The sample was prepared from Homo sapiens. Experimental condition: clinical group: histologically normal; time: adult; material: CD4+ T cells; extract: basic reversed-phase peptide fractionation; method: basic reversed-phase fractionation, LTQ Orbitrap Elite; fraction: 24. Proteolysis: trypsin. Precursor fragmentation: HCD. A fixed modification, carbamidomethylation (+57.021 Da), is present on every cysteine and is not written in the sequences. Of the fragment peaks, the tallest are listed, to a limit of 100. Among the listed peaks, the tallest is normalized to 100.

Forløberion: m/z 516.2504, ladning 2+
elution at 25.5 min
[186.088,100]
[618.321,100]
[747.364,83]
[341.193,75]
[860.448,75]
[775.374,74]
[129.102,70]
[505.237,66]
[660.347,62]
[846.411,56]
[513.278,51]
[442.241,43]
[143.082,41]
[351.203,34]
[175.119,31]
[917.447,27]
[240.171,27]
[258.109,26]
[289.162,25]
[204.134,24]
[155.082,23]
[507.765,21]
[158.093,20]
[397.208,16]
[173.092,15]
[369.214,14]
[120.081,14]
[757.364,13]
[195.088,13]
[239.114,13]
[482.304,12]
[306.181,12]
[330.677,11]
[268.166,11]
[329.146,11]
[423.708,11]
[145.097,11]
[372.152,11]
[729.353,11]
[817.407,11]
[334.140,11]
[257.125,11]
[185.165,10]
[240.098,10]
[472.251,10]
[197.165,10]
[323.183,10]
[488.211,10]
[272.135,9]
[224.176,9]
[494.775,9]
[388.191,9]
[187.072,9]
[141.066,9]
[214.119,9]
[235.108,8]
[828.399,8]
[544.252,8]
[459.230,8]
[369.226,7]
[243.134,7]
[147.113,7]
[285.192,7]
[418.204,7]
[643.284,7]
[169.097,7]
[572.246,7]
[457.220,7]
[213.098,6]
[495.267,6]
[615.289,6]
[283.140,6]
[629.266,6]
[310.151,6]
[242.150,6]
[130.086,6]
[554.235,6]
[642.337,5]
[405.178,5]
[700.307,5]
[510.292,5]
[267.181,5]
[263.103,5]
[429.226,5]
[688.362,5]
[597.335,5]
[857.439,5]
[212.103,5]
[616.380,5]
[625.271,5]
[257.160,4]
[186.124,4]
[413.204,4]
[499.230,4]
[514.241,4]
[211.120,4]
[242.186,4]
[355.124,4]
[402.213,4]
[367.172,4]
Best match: [+43.0058]-AAADFATHGK
Estimated probability: 0.99
Molecular formula: C44H66N14O15
Intensity explained: 46%
Backbone bonds with an ion: 9 of 9
Assigned peaks:
147.113 → y1
204.134 → y2
341.193 → y3
442.241 → y4
513.278 → y5
660.347 → y6
330.677 → y6 2+
775.374 → y7
388.191 → y7 2+
846.411 → y8
423.708 → y8 2+
917.447 → y9
459.230 → y9 2+
186.088 → b2
257.125 → b3
372.152 → b4
129.102 → y1-H2O
130.086 → y1-NH3
186.124 → y2-H2O
323.183 → y3-H2O
495.267 → y5-H2O
642.337 → y6-H2O
757.364 → y7-H2O
828.399 → y8-H2O
239.114 → b3-H2O
572.246 → b6-H2O
158.093 → a2
258.109 → int. AAD
310.151 → int. ATH
334.140 → int. ADF
367.172 → int. ATHG
405.178 → int. AADF
457.220 → int. FATH
120.081 → F immonium